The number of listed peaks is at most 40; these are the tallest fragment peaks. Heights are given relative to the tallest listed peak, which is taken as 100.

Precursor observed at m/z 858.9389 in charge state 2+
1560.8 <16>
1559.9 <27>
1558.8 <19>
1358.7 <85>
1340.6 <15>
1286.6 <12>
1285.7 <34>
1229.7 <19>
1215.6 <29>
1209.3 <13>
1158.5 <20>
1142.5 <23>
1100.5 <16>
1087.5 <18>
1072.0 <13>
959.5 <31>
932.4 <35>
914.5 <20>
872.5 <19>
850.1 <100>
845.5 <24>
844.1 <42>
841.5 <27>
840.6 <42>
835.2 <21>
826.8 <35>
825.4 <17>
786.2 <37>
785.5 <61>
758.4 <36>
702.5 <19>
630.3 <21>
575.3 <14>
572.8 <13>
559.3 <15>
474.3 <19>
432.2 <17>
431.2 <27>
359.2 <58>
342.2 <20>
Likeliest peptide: (+229.16)-GSQGAQSSPLSEPSR, probability 0.99
Elemental formula: C67[13C]4H118N21[15N]O27
Calculated mass: 1715.8641 Da
Precursor mass error: -0.5 ppm
Explained intensity: 59%
Bonds covered: 9 of 14
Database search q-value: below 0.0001
Protein's organism: Homo sapiens
Measured neutral mass: 1715.863 Da
Fragment annotation: 342.2: y3-NH3 | 359.2: y3 | 474.3: a3 | 559.3: b4 | 575.3: y5 | 630.3: b5 | 758.4: b6 | 785.5: y7 | 845.5: b7 | 850.1: parent-H2O++ | 872.5: y8 | 914.5: b8-H2O | 932.4: b8 | 959.5: y9 | 1087.5: y10 | 1142.5: b10 | 1158.5: y11 | 1215.6: y12 | 1229.7: b11 | 1358.7: b12

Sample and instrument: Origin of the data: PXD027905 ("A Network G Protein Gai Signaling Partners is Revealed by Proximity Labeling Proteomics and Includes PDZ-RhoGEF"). The sample under study is from Homo sapiens. Enzyme: trypsin. The mass spectrometer used was Orbitrap Fusion, with CID as the fragmentation method. Fragment tolerance: 0.5 m/z.